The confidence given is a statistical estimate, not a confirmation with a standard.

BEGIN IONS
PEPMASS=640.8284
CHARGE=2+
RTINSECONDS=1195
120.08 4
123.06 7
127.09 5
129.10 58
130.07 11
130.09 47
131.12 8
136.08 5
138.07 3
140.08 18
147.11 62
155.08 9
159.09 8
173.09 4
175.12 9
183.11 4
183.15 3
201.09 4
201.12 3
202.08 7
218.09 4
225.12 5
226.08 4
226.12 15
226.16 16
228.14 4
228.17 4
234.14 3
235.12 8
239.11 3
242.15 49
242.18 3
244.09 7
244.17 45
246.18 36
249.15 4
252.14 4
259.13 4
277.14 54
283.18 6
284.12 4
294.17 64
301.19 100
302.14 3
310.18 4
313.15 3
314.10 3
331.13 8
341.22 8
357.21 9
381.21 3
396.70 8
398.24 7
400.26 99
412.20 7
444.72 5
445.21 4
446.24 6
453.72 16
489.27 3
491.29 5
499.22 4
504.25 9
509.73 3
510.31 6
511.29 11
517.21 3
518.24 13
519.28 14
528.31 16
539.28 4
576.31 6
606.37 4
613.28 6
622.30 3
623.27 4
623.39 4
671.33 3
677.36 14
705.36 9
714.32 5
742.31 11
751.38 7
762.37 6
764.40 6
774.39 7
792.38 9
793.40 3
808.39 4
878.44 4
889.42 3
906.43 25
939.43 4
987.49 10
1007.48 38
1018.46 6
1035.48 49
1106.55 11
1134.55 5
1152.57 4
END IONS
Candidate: HRPQWSNEVK
Confidence: 99%
Modifications: none
Molecular formula: C56H85N19O16
Calculated monoisotopic mass: 1279.6422 Da
Precursor mass error: +0.1 ppm
Intensity explained: 49%
Cleavages seen: 7 of 9
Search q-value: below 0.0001
Measured neutral mass: 1279.642 Da
Fragment assignments:
| m/z | ion |
|---|---|
| 129.10 | y1-H2O |
| 130.09 | y1-NH3 |
| 147.11 | y1 |
| 159.09 | Imm-W |
| 228.17 | y2-H2O |
| 246.18 | y2 |
| 277.14 | b2-NH3 |
| 294.17 | b2 |
| 331.13 | int(SNE) |
| 357.21 | y3-H2O |
| 396.70 | b6(2+) |
| 412.20 | int(PQW) |
| 444.72 | b7-H2O(2+) |
| 445.21 | b7-NH3(2+) |
| 453.72 | b7(2+) |
| 489.27 | y4 |
| 491.29 | a4 |
| 509.73 | b8-NH3(2+) |
| 518.24 | b8(2+) |
| 519.28 | b4 |
| 677.36 | a5 |
| 705.36 | b5 |
| 742.31 | int(PQWSNE) |
| 762.37 | y6 |
| 774.39 | b6-H2O |
| 878.44 | a7 |
| 906.43 | b7 |
| 987.49 | y8 |
| 1007.48 | a8 |
| 1018.46 | b8-NH3 |
| 1035.48 | b8 |
| 1106.55 | a9 |
| 1134.55 | b9 |

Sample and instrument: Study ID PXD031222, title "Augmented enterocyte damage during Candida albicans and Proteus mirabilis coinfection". Organisms in this study: Candida albicans and Proteus mirabilis HI4320. The sample: strain: HI4320; medium: KBM cell culture medium; treatment: none (unconditioned medium); time: 5 h. The protein sample was treated with trypsin for digestion. Mass spectrometer: Q Exactive HF.